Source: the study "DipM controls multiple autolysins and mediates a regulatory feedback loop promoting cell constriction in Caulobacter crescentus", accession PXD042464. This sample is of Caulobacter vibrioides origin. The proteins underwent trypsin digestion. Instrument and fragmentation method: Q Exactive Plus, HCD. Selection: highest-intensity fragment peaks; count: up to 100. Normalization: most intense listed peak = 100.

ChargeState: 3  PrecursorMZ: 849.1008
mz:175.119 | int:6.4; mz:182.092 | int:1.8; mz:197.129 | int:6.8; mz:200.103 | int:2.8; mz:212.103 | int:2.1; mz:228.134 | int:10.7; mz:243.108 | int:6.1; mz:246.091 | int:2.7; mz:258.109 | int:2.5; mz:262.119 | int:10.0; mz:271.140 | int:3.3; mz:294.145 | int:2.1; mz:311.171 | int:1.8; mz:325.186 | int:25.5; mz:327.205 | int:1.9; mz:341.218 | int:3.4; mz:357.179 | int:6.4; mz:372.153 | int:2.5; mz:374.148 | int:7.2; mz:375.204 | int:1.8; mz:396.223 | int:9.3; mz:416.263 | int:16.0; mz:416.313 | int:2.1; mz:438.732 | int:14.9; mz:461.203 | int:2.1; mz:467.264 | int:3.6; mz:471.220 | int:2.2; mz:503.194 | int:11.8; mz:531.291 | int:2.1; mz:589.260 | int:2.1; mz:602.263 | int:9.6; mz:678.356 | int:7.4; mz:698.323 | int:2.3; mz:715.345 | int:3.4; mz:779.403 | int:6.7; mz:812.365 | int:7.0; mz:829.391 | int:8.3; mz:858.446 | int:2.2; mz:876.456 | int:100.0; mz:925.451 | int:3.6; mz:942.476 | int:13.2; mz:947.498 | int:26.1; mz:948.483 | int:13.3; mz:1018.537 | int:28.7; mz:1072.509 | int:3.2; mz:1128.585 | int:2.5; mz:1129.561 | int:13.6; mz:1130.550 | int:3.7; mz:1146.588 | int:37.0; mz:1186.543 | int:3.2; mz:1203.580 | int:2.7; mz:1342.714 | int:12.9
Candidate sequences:
1) MNQEVLNIFNPVQAAPTFDQIR [99%]
PTMs: none
Theoretical neutral mass: 2544.2795 Da
Precursor error: +0.4 ppm
Intensity explained: 95%
Cleavages seen: 17 of 21
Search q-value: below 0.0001
From protein: DNA-directed RNA polymerase subunit beta' (rpoC, Q9AAU1)
Location: 1-22
Protein's organism: Caulobacter vibrioides
Ion assignments:
ion	m/z
y1	175.119
y3	416.263
y4	531.291
y5	678.356
y6	779.403
y7	876.456
y7^2+	438.732
y8	947.498
y9	1018.537
y10	1146.588
y12	1342.714
b2	246.091
b3	374.148
b4	503.194
b5	602.263
b6	715.345
b7	829.391
b8	942.476
b10	1203.580
y7-18	858.446
y10-18	1128.585
y10-17	1129.561
b6-17	698.323
b7-17	812.365
b8-17	925.451
b9-17	1072.509
b10-17	1186.543
internal-PV	197.129
internal-QA	200.103
internal-NP	212.103
internal-LN	228.134
internal-NQ	243.108
internal-QE	258.109
internal-FN	262.119
internal-QAA	271.140
internal-NPV	311.171
internal-PVQ	325.186
internal-VLN	327.205
internal-LNI	341.218
internal-QEV	357.179
internal-NQE	372.153
internal-NIF	375.204
internal-PVQA	396.223
internal-PTFD	461.203
internal-PVQAA	467.264
internal-NQEV	471.220
internal-PTFDQ	589.260